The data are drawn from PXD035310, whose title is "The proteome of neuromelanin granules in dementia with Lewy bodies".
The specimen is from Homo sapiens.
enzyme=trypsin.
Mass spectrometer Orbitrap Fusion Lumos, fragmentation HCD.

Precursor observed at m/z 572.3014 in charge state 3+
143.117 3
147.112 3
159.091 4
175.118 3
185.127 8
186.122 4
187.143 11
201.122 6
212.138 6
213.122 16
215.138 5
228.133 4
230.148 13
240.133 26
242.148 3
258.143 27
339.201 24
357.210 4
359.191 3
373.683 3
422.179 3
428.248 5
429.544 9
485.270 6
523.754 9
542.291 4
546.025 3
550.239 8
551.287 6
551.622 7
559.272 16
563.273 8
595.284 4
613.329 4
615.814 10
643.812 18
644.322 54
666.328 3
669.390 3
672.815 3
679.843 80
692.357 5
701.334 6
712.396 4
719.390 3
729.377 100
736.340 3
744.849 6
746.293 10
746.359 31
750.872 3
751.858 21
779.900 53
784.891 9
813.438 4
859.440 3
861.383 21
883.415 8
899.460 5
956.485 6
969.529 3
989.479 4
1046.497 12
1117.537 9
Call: [+57.0215]-VTVAGLAGKDPVQC[+57.0215]SR
Confidence: moderate
Observed mass: 1713.882 Da
Peak annotations: 175.118 y1, 185.127 int LA, 186.122 int GK, 201.122 int TV, 228.133 int VQ, 230.148 a2, 240.133 b2-H2O, 242.148 int AGL, 258.143 b2, 339.201 b3-H2O, 357.210 b3, 373.683 y6 2+, 422.179 y3, 428.248 b4, 485.270 b5, 523.754 y9 2+, 550.239 y4, 559.272 y10 2+, 615.814 y11 2+, 644.322 y12 2+, 669.390 b7, 679.843 y13 2+, 729.377 y14 2+, 746.359 y6, 779.900 y15 2+, 861.383 y7, 969.529 b10, 989.479 y8, 1046.497 y9, 1117.537 y10